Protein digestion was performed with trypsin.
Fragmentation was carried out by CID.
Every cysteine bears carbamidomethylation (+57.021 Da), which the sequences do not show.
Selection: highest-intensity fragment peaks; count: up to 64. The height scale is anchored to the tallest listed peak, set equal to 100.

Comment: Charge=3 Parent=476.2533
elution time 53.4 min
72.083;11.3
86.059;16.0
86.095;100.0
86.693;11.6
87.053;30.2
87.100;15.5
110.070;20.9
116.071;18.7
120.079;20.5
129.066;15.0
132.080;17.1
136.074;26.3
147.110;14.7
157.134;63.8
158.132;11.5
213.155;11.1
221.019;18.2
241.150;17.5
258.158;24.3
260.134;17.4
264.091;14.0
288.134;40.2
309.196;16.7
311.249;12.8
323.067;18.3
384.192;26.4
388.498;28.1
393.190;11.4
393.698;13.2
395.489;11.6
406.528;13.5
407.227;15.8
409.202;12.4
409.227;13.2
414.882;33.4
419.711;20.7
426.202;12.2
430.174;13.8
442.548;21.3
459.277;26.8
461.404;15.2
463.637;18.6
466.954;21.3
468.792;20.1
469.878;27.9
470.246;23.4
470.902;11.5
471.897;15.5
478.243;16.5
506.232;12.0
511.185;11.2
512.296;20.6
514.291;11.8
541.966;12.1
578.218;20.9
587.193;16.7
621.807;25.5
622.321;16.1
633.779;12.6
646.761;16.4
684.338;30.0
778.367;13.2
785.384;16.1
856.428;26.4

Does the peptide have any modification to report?
No, nothing to report.

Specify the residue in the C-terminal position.
Arginine, symbol R.

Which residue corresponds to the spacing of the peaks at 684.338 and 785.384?
With a residue mass of 101.048, threonine (T) matches the gap of 101.046.

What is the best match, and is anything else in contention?
1) LATWVATGDLSHR (prob. 99%)

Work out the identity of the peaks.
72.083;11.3 immonium V
86.059;16.0 n/a
86.095;100.0 immonium L/I
86.693;11.6 n/a
87.053;30.2 n/a
87.100;15.5 immonium L/I iso1
110.070;20.9 immonium H
116.071;18.7 n/a
120.079;20.5 n/a
129.066;15.0 n/a
132.080;17.1 n/a
136.074;26.3 n/a
147.110;14.7 n/a
157.134;63.8 a2
158.132;11.5 n/a
213.155;11.1 n/a
221.019;18.2 n/a
241.150;17.5 n/a
258.158;24.3 n/a
260.134;17.4 n/a
264.091;14.0 n/a
288.134;40.2 n/a
309.196;16.7 n/a
311.249;12.8 n/a
323.067;18.3 n/a
384.192;26.4 y7-H2O++
388.498;28.1 n/a
393.190;11.4 y7++
393.698;13.2 n/a
395.489;11.6 n/a
406.528;13.5 n/a
407.227;15.8 n/a
409.202;12.4 n/a
409.227;13.2 n/a
414.882;33.4 n/a
419.711;20.7 y8-H2O++
426.202;12.2 n/a
430.174;13.8 n/a
442.548;21.3 n/a
459.277;26.8 n/a
461.404;15.2 n/a
463.637;18.6 n/a
466.954;21.3 n/a
468.792;20.1 n/a
469.878;27.9 n/a
470.246;23.4 precursor-H2O+++
470.902;11.5 n/a
471.897;15.5 n/a
478.243;16.5 y9++
506.232;12.0 n/a
511.185;11.2 n/a
512.296;20.6 y4
514.291;11.8 n/a
541.966;12.1 n/a
578.218;20.9 n/a
587.193;16.7 n/a
621.807;25.5 y11++
622.321;16.1 n/a
633.779;12.6 n/a
646.761;16.4 n/a
684.338;30.0 y6
778.367;13.2 n/a
785.384;16.1 y7
856.428;26.4 y8

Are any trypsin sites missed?
Zero missed sites.